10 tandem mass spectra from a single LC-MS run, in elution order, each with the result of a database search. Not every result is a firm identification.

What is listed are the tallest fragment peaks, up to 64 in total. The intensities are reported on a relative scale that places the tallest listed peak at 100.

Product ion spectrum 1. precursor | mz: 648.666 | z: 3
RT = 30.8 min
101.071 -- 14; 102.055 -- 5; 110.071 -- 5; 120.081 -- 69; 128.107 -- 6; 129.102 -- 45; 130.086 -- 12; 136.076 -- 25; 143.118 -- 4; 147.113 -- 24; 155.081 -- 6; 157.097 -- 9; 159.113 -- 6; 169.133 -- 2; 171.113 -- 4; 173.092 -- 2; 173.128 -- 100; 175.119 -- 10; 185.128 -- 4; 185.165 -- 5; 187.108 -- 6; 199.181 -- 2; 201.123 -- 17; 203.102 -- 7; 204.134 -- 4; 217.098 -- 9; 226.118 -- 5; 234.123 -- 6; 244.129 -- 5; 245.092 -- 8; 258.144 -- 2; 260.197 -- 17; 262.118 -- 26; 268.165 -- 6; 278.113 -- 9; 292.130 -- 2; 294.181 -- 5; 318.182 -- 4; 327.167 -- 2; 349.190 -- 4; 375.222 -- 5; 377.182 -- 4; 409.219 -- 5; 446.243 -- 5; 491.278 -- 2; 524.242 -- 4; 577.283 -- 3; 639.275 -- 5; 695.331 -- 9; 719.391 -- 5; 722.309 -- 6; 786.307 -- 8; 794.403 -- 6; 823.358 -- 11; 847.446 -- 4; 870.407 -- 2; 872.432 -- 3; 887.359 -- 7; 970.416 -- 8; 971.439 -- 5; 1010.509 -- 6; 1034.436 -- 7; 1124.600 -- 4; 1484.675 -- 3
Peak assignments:
101.071,immonium Q
102.055,immonium E
110.071,immonium H
129.102,y1-H2O
130.086,y1-NH3
136.076,immonium Y
147.113,y1
173.128,a2
201.123,b2
258.144,b3
260.197,y2
278.113,internal-GGY
375.222,y3
377.182,internal-VGGY
524.242,internal-QEH(ox)L
577.283,b11-H2O++
872.432,y16++
970.416,b9-NH3
Leading candidate: TVGGYVQEH(ox)LANQGVDIK
Chance of being right: 35%
Also possible: nothing close

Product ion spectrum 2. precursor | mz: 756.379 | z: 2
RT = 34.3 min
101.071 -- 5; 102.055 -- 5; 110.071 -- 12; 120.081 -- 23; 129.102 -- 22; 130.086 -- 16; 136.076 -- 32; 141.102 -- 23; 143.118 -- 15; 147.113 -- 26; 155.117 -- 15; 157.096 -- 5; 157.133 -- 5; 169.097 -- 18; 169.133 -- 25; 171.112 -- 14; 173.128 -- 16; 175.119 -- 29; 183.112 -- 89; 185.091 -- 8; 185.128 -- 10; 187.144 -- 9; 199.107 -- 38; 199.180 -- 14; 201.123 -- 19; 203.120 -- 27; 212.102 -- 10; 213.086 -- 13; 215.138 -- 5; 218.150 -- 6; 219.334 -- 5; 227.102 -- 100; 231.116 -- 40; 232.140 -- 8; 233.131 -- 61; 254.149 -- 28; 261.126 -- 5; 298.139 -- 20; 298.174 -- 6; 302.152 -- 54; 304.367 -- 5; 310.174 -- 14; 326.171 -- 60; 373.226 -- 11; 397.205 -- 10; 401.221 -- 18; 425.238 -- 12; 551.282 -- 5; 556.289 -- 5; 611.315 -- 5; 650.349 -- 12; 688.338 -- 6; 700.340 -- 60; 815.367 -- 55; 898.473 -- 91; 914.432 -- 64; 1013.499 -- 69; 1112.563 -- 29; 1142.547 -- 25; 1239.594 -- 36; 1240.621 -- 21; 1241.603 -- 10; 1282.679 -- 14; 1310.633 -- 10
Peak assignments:
102.055,immonium E
120.081,immonium F
136.076,immonium Y
173.128,a2
175.119,y1
183.112,b2-H2O
201.123,b2
254.149,b3-H2O
298.139,internal-APE
326.171,internal-PEV
397.205,internal-APEV
425.238,internal-PEVV
556.289,y4
700.340,y6
815.367,y7
914.432,y8
1013.499,y9
1142.547,y10
1239.594,y11
1310.633,y12
Leading candidate: VTAPEVVDGSFYAR picked at isotope +1
Chance of being right: 99%
Also possible: nothing close
Elemental formula: C68H103N17O22 | Matched intensity: 43% | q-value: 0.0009 | Protein match: J domain-containing protein (PCOR1329_LOCUS41346, A0ABN9TRN4)

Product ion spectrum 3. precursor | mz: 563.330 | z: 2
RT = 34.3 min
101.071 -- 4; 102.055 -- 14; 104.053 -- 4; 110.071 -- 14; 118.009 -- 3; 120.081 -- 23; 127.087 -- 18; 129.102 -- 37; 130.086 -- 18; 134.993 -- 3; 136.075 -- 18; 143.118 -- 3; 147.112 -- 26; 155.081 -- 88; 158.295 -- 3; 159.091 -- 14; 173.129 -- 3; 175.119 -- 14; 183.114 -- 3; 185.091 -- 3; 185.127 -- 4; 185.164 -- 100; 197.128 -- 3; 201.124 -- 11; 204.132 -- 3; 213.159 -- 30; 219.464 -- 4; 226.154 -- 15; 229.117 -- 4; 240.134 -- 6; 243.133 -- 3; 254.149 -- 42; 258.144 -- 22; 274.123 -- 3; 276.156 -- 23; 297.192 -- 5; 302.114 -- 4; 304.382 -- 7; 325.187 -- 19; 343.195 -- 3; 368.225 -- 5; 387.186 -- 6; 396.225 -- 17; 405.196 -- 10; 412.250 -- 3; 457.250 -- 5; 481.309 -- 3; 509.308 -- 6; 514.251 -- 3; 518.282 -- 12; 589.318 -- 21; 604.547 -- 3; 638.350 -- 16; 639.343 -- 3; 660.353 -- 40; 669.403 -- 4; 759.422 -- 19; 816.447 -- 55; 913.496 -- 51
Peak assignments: none made
Leading candidate: not identified

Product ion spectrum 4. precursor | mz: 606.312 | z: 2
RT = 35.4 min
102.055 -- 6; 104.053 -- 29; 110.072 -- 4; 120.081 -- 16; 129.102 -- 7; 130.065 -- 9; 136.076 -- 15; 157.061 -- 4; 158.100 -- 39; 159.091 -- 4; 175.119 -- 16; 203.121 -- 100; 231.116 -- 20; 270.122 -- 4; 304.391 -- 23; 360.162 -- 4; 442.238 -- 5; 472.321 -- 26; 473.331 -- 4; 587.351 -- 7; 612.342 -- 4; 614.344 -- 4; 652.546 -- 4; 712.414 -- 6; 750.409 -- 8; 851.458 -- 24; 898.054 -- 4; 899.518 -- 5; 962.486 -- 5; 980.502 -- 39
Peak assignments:
102.055,immonium E
104.053,immonium M
136.076,immonium Y
175.119,y1
203.121,a2
231.116,b2
360.162,b3
472.321,y4
587.351,y5
750.409,y6
851.458,y7
962.486,y8-H2O
980.502,y8
Leading candidate: MVETYDALLR picked at isotope +1
Chance of being right: 99%
Also possible: nothing close
Elemental formula: C53H87N13O17S | Matched intensity: 67% | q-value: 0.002

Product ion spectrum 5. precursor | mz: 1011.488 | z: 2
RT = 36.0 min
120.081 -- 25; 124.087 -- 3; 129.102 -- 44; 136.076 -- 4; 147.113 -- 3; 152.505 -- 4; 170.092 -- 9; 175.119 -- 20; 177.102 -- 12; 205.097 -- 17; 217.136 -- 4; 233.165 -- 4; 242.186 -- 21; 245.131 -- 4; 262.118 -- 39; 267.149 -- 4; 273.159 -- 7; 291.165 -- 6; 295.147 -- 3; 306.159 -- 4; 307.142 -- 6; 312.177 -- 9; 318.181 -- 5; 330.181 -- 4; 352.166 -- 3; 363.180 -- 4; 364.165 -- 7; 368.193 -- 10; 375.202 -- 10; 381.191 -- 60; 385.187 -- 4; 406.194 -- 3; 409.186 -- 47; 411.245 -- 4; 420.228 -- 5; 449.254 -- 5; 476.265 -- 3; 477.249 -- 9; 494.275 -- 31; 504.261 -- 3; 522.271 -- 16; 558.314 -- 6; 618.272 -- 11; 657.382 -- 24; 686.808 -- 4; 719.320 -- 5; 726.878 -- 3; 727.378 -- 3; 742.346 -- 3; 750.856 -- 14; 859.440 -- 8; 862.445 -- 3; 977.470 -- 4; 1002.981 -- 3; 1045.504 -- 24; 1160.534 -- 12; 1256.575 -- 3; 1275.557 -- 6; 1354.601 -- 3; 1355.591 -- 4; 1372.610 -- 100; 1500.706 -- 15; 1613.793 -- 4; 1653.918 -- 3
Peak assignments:
120.081,immonium F
175.119,y1
177.102,a2
205.097,b2
242.186,internal-IK
262.118,b3
312.177,y2
318.181,internal-GFI
352.166,internal-FGF
381.191,a4
409.186,b4
494.275,a5
504.261,b5-H2O
522.271,b5
686.808,y12++
742.346,y13-NH3++
750.856,y13++
862.445,b8
977.470,b9
1002.981,precursor-NH3++
1045.504,y9
1160.534,y10
1275.557,y11
1354.601,y12-H2O
1355.591,y12-NH3
1372.610,y12
1500.706,y13
1613.793,y14
Leading candidate: GFGFIKPDDGSDDVFLHR
Chance of being right: 75%
Also possible: nothing close

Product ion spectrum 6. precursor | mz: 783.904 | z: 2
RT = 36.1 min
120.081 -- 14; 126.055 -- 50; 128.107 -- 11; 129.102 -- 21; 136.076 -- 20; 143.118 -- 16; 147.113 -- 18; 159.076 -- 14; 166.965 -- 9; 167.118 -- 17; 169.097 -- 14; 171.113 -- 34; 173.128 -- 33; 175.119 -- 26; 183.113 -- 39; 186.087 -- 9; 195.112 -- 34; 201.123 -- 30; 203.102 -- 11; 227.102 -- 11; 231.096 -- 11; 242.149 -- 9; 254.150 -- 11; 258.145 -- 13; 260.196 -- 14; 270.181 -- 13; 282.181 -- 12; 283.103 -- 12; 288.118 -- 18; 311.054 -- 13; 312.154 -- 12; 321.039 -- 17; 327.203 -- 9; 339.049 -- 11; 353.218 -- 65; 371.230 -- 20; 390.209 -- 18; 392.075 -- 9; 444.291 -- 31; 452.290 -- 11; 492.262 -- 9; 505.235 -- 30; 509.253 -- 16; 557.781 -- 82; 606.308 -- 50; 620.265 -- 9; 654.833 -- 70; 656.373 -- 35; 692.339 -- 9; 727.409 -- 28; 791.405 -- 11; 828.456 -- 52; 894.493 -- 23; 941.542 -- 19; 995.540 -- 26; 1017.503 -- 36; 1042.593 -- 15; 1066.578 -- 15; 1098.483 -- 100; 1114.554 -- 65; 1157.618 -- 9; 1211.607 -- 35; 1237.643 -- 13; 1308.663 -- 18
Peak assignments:
159.076,b2
175.119,y1
254.150,internal-GVP
258.145,b3
492.262,y4
509.253,y9++
557.781,y10++
606.308,y11++
654.833,y12++
692.339,y6
791.405,y7
1017.503,y9
1114.554,y10
1211.607,y11
1308.663,y12
Leading candidate: TGVPPPPEVAEVMSR picked at isotope +1
Chance of being right: 99%
Also possible: nothing close
Elemental formula: C68H112N18O22S | Matched intensity: 30% | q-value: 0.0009 | Protein match: Uncharacterized protein (PCOR1329_LOCUS8201, A0ABN9Q5F7)

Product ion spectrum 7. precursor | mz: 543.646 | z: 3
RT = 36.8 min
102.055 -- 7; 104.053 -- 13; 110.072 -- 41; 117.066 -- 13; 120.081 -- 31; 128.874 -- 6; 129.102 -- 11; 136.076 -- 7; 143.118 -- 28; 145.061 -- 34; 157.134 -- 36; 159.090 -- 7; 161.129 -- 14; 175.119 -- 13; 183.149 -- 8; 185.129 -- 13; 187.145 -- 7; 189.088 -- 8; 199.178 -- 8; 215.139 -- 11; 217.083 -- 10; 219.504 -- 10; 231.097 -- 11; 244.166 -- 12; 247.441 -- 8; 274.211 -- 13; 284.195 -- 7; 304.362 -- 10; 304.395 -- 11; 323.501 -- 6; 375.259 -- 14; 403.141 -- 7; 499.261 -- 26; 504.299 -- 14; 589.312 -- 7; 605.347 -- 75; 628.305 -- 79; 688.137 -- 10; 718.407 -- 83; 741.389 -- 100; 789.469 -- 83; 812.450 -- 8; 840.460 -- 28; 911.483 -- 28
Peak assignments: none made
Leading candidate: no reliable match

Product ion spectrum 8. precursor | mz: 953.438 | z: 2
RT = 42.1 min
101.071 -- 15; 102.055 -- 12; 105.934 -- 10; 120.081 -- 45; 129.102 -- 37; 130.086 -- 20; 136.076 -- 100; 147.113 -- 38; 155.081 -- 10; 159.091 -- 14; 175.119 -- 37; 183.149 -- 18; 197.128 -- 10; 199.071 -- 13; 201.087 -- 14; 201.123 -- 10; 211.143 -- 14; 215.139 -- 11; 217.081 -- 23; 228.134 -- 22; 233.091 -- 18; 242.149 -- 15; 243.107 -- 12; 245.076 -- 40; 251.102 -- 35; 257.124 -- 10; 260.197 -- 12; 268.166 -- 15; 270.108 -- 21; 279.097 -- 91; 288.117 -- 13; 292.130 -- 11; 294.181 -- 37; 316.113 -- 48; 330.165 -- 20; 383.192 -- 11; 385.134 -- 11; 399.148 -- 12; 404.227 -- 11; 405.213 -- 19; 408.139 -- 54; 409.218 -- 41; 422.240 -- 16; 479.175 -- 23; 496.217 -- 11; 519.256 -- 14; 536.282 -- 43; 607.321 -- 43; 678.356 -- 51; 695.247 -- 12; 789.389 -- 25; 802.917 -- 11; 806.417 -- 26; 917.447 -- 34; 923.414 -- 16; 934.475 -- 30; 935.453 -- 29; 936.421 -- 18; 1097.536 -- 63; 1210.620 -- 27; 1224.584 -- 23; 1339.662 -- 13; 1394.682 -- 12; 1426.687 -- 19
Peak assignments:
101.071,immonium Q
102.055,immonium E
120.081,immonium F
129.102,y1-H2O
130.086,y1-NH3
136.076,immonium Y
147.113,y1
199.071,internal-SE-H2O
201.087,internal-EA
217.081,internal-SE
243.107,internal-NQ
245.076,internal-DE
251.102,a2
257.124,internal-QQ
270.108,internal-EAS-H2O
279.097,b2
288.117,internal-EAS
292.130,internal-YQ
294.181,y2
316.113,internal-DEA
330.165,internal-SEL
404.227,y3-H2O
405.213,y3-NH3
408.139,b3
422.240,y3
479.175,b4
519.256,y4-NH3
536.282,y4
607.321,y5
678.356,y6
695.247,b6
789.389,y7-NH3
806.417,y7
917.447,y8-NH3
934.475,y8
1097.536,y9
1210.620,y10
1339.662,y11
1426.687,y12
Leading candidate: YDEASELYQQAANQFK picked at isotope +1
Chance of being right: 99%
Also possible: nothing close
Elemental formula: C84H121N21O30 | Matched intensity: 74% | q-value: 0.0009 | Protein match: Alpha-soluble NSF attachment protein (PCOR1329_LOCUS26040, A0ABN9S4Z8)

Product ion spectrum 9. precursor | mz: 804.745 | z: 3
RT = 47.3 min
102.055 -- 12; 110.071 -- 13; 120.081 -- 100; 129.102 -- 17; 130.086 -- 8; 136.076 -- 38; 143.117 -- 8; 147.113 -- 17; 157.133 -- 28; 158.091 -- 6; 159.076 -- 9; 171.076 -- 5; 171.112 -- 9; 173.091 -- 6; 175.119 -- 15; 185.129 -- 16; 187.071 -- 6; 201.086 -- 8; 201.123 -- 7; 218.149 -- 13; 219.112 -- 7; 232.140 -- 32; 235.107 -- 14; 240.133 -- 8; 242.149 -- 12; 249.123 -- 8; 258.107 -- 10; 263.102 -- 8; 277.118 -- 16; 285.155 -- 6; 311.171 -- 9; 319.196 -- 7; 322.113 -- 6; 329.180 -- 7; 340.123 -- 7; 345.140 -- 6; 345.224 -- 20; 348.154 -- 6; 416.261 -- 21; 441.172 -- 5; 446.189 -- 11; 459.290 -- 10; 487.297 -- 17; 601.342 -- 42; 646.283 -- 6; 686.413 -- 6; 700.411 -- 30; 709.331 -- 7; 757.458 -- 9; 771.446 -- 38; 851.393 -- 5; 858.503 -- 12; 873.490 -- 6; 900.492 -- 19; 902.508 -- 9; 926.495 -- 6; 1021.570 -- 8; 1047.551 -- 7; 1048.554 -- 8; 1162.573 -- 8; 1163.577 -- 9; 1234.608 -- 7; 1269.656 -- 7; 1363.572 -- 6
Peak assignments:
102.055,a1
120.081,immonium F
129.102,y1-H2O
130.086,y1-NH3
136.076,immonium Y
147.113,y1
201.123,y2-NH3
218.149,y2
240.133,b2-H2O
242.149,internal-IGA
258.107,internal-AAD
285.155,internal-NIG
459.290,y5
686.413,y7
757.458,y8
858.503,y9
1021.570,y10
Leading candidate: EKQAADFASLEAEYTANIGAIAK picked at isotope +1
Chance of being right: 90%
Also possible: nothing close
Elemental formula: C106H167N27O37 | Matched intensity: 35% | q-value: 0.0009 | Protein match: Uncharacterized protein (PCOR1329_LOCUS77269, A0ABN9XJ59)

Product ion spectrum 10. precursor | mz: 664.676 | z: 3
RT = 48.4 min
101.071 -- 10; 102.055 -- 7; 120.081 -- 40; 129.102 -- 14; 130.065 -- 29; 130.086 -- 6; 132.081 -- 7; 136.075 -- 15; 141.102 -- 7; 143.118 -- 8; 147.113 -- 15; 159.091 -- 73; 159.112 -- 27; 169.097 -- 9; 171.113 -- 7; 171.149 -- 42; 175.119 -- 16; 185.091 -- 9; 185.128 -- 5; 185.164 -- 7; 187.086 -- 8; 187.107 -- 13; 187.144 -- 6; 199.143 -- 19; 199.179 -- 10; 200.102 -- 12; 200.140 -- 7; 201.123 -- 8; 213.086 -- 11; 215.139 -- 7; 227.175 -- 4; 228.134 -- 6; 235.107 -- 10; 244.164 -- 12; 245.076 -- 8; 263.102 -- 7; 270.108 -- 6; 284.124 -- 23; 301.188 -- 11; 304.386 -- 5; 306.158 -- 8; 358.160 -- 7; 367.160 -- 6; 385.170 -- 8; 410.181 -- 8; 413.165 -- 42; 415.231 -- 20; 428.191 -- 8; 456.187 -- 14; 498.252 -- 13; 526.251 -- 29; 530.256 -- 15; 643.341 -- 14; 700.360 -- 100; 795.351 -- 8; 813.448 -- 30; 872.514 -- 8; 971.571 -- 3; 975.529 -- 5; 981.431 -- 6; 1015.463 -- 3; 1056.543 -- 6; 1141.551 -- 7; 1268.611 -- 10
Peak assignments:
129.102,y1-H2O
130.086,y1-NH3
141.102,internal-PA-CO
143.118,internal-LG-CO
147.113,y1
159.091,immonium W
169.097,internal-PA
171.113,internal-LG
171.149,a2
185.091,internal-PD-CO
199.143,b2
213.086,internal-PD
244.164,y2
245.076,internal-DQ(deam)
270.108,internal-PDG
284.124,internal-PAD
301.188,y3
358.160,internal-DQ(deam)I
413.165,internal-PADQ(deam)
415.231,y4
456.187,internal-PDGW
526.251,internal-PADQ(deam)I
530.256,y5
643.341,y6
700.360,y7
813.448,y8
1056.543,y10
1268.611,y12
Leading candidate: VVPADQ(deam)IPDGWLGLDNGPK
Chance of being right: 55%
Also possible: VVPADQIPDGWLGLDNGPK picked at isotope +1 30%
The extra dalton could be deamidation or an isotope peak.
Protein match: Phosphoglycerate kinase (PCOR1329_LOCUS32853, A0ABN9SV93)

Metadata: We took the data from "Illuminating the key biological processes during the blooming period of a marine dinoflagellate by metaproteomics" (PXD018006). Derived from Prorocentrum donghaiense. Cleaved with trypsin. The spectra come from Q Exactive HF, and fragmentation was by HCD.